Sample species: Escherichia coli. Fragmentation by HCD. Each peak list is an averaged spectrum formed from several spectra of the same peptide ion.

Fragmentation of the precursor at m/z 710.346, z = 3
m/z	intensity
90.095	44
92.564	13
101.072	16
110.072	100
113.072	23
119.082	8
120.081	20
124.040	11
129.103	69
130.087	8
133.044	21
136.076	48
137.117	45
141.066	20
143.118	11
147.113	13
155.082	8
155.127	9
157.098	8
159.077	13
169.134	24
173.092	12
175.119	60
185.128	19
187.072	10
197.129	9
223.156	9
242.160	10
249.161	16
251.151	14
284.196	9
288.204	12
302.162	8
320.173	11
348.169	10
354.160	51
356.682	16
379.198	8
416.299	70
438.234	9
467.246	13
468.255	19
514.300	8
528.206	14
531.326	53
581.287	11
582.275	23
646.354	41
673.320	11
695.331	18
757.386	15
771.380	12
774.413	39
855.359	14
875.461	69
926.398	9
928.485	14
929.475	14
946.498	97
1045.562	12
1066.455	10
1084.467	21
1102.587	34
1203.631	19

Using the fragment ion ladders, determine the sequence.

Precursor m/z = 710.346, charge = 3+, neutral mass = 2128.016 Da.

y series (read from the C-terminus; start 19.018, water plus a proton):
y1 175.119: +156.101 = R
y2 288.204: +113.085 = L/I
y3 416.299: +128.095 = K
y4 531.326: +115.027 = D
y5 646.354: +115.028 = D
y6 774.413: +128.059 = Q
y7 875.461: +101.048 = T
y8 946.498: +71.037 = A
y9 1045.562: +99.064 = V
y10 1102.587: +57.025 = G
y11 1203.631: +101.044 = T
From the last y ion up to MH+: 925.39 = a gap, left open

b series from the N-terminal end, starting value H+ (1.007):
b ion 354.160: +353.153 = a gap, left open
b ion 467.246: +113.086 = L/I
b ion 581.287: +114.041 = N
b ion 695.331: +114.044 = N
b ion 855.359: +160.028 = a gap, perhaps C + G
b ion 926.398: +71.039 = A
b ion 1084.467: +158.069 = a gap, perhaps A + S, or G + T

Combined: [353.153]LNN[160.028]ATGVATQDDKLR. These steps give only the mass of each gap. Read L as L or I.

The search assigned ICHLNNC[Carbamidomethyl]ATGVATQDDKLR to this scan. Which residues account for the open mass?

353.153: ICH, 353.152 by calculation
160.028: C[Carbamidomethyl], 160.031 by calculation
Whole peptide: calculated 2128.015 Da, measured 2128.016.

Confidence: 99%
Peak assignments:
| m/z | ion |
|---|---|
| 101.072 | immonium Q |
| 110.072 | immonium H |
| 129.103 | GV-CO internal |
| 133.044 | immonium C(cam) |
| 141.066 | TG-H2O internal |
| 155.082 | AT-H2O internal |
| 157.098 | GV internal |
| 159.077 | TG internal |
| 173.092 | AT internal |
| 175.119 | y1 |
| 223.156 | HL-CO internal |
| 251.151 | HL internal |
| 288.204 | y2 |
| 348.169 | b6^2 |
| 354.160 | b3 |
| 379.198 | y6-NH3^2 |
| 416.299 | y3 |
| 438.234 | y7^2 |
| 467.246 | b4 |
| 514.300 | y4-NH3 |
| 531.326 | y4 |
| 581.287 | b5 |
| 646.354 | y5 |
| 695.331 | b6 |
| 757.386 | y6-NH3 |
| 774.413 | y6 |
| 855.359 | b7 |
| 875.461 | y7 |
| 926.398 | b8 |
| 928.485 | y8-H2O |
| 929.475 | y8-NH3 |
| 946.498 | y8 |
| 1045.562 | y9 |
| 1066.455 | b10-H2O |
| 1084.467 | b10 |
| 1102.587 | y10 |
| 1203.631 | y11 |